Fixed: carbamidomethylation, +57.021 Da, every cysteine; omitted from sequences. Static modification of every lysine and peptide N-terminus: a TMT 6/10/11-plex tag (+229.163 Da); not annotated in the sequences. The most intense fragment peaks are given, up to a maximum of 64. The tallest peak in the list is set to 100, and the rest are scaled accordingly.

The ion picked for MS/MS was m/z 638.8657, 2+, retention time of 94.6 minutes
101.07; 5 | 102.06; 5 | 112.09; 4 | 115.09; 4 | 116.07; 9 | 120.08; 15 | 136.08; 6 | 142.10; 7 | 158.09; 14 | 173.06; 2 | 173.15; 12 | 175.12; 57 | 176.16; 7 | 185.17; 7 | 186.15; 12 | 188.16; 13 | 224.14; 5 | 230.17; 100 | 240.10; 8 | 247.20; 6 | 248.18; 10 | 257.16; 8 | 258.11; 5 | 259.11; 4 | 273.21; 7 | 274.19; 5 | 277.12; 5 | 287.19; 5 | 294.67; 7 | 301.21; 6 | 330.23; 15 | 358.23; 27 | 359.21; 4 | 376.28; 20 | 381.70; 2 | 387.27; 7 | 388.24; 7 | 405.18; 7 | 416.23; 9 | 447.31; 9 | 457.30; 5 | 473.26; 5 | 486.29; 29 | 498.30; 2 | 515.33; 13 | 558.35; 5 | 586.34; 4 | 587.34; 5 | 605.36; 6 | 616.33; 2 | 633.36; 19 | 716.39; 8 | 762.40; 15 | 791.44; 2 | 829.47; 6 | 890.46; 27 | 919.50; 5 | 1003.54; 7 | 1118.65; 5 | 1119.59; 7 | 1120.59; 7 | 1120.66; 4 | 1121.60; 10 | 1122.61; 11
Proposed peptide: QQFEQLVR [99%]
Mods: only the fixed ones | Molecular formula: C54[13C]4H94N15[15N]O16 | Theoretical neutral mass: 1275.7138 Da | Matched intensity: 62% | Bond coverage: 7 of 7 | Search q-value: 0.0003 | Precursor neutral mass: 1275.717 Da
Matched peaks:
m/z 175.12: y1
m/z 274.19: y2
m/z 387.27: y3
m/z 515.33: y4
m/z 791.44: y6
m/z 919.50: y7
m/z 358.23: b1
m/z 486.29: b2
m/z 633.36: b3
m/z 762.40: b4
m/z 890.46: b5
m/z 1003.54: b6
m/z 158.09: y1-NH3
m/z 257.16: y2-NH3
m/z 498.30: y4-NH3
m/z 616.33: b3-NH3
m/z 330.23: a1
m/z 605.36: a3
m/z 240.10: internal EQ-H2O
m/z 258.11: internal EQ
m/z 259.11: internal FE-H2O
m/z 277.12: internal FE
m/z 405.18: internal QFE
m/z 101.07: Q immonium
m/z 102.06: E immonium
m/z 112.09: R-NH3 immonium
m/z 120.08: F immonium
m/z 230.17: cleaved tag

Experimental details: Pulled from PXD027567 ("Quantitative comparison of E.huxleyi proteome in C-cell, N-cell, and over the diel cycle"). In terms of species, the sample is from Emiliania huxleyi. Proteins were proteolysed with trypsin. Which instrument and fragmentation? Q Exactive HF and HCD.